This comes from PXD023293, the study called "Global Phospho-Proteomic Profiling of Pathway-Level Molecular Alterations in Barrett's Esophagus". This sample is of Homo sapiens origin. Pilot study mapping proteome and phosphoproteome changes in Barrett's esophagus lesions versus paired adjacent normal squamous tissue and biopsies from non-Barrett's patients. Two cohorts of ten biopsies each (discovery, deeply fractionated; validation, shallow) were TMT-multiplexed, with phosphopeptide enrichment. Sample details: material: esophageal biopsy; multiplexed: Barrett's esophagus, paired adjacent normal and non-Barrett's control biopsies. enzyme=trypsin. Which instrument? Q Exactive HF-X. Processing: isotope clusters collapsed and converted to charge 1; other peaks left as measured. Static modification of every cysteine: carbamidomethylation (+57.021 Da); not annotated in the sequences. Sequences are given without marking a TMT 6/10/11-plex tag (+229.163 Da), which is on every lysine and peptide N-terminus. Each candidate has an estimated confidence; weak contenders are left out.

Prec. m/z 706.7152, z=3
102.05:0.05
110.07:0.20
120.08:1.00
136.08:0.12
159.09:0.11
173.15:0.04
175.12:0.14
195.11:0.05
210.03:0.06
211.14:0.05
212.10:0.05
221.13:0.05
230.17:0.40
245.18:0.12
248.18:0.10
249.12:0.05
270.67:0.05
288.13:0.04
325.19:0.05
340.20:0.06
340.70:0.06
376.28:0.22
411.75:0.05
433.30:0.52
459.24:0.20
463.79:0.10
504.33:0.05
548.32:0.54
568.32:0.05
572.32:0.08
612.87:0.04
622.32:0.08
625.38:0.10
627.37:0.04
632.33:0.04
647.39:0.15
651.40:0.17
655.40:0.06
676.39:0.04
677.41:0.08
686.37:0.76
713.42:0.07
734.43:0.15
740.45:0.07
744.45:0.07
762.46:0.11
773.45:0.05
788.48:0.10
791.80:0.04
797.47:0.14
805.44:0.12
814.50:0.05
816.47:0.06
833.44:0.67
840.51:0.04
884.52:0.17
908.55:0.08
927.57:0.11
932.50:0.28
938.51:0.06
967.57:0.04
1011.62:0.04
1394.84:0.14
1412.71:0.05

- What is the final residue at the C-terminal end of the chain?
  Lysine (K).

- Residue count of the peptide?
  16 residues.

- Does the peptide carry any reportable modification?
  Yes, specifically deamidation on N14.

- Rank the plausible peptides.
  GGDINFVFTGFSVN(+0.98)GK
Confidence: confident
Could also be: -

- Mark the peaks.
  m/z 120.08: immonium F
m/z 686.37: b5
m/z 833.44: b6
m/z 548.32: y3
m/z 433.30: y2
m/z 230.17: tag ion
m/z 932.50: b7
m/z 376.28: y1
m/z 459.24: b3
m/z 734.43: y5
m/z 647.39: y4
m/z 805.44: a6
m/z 572.32: b4
m/z 938.51: y7
m/z 249.12: internal-FT
m/z 221.13: internal-FT-CO

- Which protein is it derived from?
  BOS complex subunit NOMO1 (NOMO1, Q15155), residues 119 to 134 (shared; other genes: 2).

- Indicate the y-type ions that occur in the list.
  y1, y2, y3, y4, y5 and y7.

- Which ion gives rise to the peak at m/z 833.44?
  m/z 833.44 is b6: the first 6 residues (GGDINF), charge 1+.